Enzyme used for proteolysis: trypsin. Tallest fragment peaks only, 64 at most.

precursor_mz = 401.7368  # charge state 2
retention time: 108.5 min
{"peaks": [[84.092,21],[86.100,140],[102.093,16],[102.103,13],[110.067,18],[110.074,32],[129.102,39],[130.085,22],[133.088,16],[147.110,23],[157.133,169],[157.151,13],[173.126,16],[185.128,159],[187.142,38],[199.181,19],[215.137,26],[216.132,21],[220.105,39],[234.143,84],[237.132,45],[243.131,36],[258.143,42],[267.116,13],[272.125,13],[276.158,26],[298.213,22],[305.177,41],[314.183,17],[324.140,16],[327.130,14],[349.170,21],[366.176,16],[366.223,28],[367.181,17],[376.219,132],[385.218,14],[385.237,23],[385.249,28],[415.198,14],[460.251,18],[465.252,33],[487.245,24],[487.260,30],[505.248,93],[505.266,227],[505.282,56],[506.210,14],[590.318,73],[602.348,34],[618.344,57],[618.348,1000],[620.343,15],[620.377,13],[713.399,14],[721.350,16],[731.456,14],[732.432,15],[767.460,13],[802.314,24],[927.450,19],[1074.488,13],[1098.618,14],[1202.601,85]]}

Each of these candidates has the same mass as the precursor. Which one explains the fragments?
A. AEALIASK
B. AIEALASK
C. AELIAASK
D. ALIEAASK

ALIEAASK, option D.

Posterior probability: 0.99
Matched peaks: 147.11 [y1], 234.14 [y2], 305.18 [y3], 376.22 [y4], 505.27 [y5], 618.34 [y6], 366.22 [y7^2+], 185.13 [b2], 298.21 [b3], 129.10 [y1-H2O], 130.09 [y1-NH3], 216.13 [y2-H2O], 487.25 [y5-H2O], 157.13 [a2], 272.13 [int. EAA]